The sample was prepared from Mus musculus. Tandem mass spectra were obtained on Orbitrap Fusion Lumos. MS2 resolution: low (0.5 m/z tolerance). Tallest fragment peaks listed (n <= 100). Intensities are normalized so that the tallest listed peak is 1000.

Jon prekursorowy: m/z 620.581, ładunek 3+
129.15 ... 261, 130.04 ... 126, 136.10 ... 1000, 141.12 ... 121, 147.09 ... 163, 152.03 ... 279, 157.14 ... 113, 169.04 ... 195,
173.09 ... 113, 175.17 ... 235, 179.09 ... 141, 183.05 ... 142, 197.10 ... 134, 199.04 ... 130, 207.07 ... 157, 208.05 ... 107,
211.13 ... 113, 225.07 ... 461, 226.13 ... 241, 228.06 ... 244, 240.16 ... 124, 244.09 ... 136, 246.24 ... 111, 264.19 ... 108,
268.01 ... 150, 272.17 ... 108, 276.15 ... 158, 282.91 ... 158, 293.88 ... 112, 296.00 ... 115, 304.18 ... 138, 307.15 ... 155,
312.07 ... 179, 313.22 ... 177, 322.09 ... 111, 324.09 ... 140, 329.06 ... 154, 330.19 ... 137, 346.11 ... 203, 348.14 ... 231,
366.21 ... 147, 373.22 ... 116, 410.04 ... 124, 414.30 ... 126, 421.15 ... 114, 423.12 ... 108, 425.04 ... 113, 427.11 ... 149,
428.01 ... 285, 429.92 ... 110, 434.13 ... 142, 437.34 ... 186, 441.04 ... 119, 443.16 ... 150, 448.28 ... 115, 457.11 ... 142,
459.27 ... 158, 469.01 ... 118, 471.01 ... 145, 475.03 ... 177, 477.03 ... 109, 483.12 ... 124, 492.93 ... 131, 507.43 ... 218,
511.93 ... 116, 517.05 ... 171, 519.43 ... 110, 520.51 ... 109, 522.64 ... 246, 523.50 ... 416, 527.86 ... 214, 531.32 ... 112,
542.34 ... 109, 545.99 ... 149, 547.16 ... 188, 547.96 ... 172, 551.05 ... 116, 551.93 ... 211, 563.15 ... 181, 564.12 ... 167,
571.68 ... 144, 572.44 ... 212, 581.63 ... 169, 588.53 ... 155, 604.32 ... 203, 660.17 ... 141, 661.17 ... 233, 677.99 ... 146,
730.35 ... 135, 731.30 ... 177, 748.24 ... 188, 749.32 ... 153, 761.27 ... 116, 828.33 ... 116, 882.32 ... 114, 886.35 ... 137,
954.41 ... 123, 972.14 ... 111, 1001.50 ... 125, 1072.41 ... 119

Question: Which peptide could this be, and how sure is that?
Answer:
* HSSHDMLSHS(ph)WEGNR	fairly high
* HSSHDMLS(ph)HSWEGNR	very low
Same sequence; the site is what is uncertain.

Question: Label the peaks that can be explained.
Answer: {"175.17": "y1 +R", "346.11": "y3 +GN", "661.17": "y5 +WE", "828.33": "y6 +S(ph)", "483.12": "y7^2 +H", "225.07": "b2 +HS", "312.07": "b3 +S", "448.28": "b8^2", "329.06": "y3-NH3", "954.41": "y8-H3PO4", "207.07": "b2-H2O", "197.10": "a2"}